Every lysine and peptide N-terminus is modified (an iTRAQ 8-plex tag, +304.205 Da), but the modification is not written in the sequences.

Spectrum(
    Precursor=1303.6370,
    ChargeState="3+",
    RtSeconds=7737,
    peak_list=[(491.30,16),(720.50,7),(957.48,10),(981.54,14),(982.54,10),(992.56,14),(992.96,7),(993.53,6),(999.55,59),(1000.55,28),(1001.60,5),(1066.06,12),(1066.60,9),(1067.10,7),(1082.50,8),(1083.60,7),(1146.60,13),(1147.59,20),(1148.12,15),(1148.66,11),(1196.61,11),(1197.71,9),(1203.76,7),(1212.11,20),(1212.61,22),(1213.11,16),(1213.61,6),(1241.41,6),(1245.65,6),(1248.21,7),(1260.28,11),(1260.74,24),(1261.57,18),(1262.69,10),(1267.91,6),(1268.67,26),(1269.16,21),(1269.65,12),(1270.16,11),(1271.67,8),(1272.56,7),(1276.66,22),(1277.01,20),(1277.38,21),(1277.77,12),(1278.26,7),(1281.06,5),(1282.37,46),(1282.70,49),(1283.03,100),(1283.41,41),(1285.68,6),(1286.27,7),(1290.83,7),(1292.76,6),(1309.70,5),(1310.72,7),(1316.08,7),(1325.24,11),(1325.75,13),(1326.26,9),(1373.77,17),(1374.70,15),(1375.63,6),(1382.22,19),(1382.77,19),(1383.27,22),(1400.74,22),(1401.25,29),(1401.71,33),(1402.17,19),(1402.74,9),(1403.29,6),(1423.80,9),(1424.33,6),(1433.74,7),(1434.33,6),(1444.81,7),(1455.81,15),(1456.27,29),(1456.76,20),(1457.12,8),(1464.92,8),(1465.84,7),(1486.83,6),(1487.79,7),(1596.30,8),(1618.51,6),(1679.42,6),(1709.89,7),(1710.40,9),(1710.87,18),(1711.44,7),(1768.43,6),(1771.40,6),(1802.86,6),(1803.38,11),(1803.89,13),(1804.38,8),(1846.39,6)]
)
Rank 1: ADNN[Deamidated]FNKEQQNAFYEILNM[Oxidation]PNLNEEQR [0.35]; ADN[Deamidated]NFNKEQQNAFYEILNM[Oxidation]PNLNEEQR [0.30]; ADNNFN[Deamidated]KEQQNAFYEILNM[Oxidation]PNLNEEQR [0.20]
Too few site-determining ions to place the modification firmly.
From protein: Immunoglobulin G-binding protein A (spa, P38507)
Position in protein: 154-180
Assigned peaks, assuming the first: {"999.55": "y8", "1146.60": "y9", "1260.74": "y10", "1373.77": "y11", "1486.83": "y12", "1464.92": "y21²⁺", "1709.89": "y25²⁺", "491.30": "b2", "720.50": "b4", "981.54": "b6", "992.56": "b12²⁺", "1066.06": "b13²⁺", "1147.59": "b14²⁺", "1212.11": "b15²⁺", "1268.67": "b16²⁺", "1325.24": "b17²⁺", "1382.22": "b18²⁺", "1803.89": "b25²⁺", "1455.81": "b19²⁺ or y21-H2O²⁺", "982.54": "b6 M+1", "1000.55": "y8 M+1", "1261.57": "y10 M+1", "1374.70": "y11 M+1", "1487.79": "y12 M+1"}

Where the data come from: The analysed material came from Mus musculus. The digesting enzyme was trypsin. Mass spectrometer Orbitrap Fusion, fragmentation CID. Fragment tolerance: 0.5 m/z.